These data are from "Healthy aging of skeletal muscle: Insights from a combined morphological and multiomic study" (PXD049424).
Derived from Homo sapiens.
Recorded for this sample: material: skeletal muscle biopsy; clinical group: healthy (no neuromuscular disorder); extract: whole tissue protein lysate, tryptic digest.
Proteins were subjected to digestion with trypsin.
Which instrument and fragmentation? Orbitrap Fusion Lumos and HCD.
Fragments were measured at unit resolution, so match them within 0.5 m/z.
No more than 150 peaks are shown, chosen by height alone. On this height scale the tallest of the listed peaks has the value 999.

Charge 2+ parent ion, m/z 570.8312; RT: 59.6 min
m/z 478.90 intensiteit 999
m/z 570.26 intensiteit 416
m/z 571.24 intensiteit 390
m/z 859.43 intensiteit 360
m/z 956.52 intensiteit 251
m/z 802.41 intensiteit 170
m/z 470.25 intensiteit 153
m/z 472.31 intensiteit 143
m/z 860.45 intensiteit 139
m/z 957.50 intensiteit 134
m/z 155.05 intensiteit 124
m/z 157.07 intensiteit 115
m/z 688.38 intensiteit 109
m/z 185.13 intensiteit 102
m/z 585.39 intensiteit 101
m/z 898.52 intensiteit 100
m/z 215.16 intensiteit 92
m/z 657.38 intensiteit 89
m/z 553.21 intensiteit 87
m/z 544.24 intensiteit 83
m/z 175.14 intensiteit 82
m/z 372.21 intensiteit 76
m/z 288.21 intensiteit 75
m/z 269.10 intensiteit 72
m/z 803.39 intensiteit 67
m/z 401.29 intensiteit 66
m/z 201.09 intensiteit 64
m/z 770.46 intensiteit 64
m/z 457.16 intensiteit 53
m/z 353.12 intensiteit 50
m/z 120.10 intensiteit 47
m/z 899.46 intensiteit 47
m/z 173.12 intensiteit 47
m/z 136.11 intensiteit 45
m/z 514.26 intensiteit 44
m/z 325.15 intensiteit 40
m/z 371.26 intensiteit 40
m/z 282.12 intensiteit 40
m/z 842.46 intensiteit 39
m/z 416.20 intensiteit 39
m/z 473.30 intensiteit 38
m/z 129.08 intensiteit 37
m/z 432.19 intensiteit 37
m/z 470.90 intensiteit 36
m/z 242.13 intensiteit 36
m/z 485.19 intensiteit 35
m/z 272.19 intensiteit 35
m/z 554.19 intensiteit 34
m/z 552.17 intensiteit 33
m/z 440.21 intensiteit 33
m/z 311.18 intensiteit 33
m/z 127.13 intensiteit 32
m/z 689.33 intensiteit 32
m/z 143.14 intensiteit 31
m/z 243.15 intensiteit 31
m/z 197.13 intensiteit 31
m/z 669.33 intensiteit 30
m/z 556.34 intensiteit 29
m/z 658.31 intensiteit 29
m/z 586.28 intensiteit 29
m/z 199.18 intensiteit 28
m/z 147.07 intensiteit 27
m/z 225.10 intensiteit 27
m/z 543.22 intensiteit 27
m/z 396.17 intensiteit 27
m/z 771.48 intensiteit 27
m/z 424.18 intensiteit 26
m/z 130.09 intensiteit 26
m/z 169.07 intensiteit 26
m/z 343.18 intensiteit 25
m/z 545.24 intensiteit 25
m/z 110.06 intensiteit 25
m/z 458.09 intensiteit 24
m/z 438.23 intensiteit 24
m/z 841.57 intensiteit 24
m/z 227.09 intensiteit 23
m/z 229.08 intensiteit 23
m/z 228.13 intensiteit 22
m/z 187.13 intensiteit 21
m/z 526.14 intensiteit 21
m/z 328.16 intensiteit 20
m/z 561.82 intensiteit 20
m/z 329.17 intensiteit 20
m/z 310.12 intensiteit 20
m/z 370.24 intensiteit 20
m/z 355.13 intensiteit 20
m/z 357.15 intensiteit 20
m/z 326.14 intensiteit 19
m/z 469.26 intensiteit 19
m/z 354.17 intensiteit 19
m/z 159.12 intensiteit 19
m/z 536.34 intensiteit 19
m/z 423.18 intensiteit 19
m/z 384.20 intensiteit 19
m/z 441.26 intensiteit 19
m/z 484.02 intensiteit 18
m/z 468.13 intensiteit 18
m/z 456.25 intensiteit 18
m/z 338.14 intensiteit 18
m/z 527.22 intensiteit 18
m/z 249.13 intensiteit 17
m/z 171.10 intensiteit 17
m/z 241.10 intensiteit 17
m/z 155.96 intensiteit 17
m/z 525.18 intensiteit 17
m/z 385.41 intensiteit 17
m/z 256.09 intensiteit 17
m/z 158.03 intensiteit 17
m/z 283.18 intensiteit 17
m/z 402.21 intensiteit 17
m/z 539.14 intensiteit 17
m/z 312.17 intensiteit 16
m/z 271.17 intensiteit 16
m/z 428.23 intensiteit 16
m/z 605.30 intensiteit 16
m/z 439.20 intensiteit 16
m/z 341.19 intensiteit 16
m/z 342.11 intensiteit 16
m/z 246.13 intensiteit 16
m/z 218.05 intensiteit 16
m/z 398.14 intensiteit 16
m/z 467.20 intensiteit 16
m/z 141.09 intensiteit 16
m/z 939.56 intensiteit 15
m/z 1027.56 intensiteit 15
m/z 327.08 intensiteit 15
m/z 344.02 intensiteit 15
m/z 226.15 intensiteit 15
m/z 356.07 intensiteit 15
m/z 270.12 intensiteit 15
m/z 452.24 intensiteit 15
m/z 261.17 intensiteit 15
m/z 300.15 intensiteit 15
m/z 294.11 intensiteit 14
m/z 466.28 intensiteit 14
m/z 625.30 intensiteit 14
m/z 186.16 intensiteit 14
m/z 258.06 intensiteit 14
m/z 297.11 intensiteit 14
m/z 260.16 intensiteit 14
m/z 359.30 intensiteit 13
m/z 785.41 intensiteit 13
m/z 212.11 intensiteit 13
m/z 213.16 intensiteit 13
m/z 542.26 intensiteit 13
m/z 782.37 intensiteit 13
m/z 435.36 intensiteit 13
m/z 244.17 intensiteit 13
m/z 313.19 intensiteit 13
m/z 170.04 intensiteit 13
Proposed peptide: LAPGNCLAILR
Estimated probability: 0.99
Modified residues: none
Calculated mass: 1139.6485 Da
Mass error: -0.6 ppm
Intensity explained: 42%
Bond coverage: 9 of 10
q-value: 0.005
Source protein: Kelch-like protein 41 (KLHL41, O60662)
Position in protein: 130-140
Neutral mass: 1139.648 Da
Explained peaks: 478.90 = y9(2+), 859.43 = y8, 956.52 = y9, 802.41 = y7, 472.31 = y4, 860.45 = y8 13C, 957.50 = y9 13C, 157.07 = a2 or y1-H2O, 688.38 = y6, 185.13 = b2, 585.39 = y5, 175.14 = y1, 288.21 = y2, 803.39 = y7 13C, 401.29 = y3, 282.12 = b3, 842.46 = y8-NH3, 473.30 = y4 13C, 311.18 = a4, 689.33 = y6 13C, 669.33 = b7, 556.34 = b6, 586.28 = y5 13C, 402.21 = y3 13C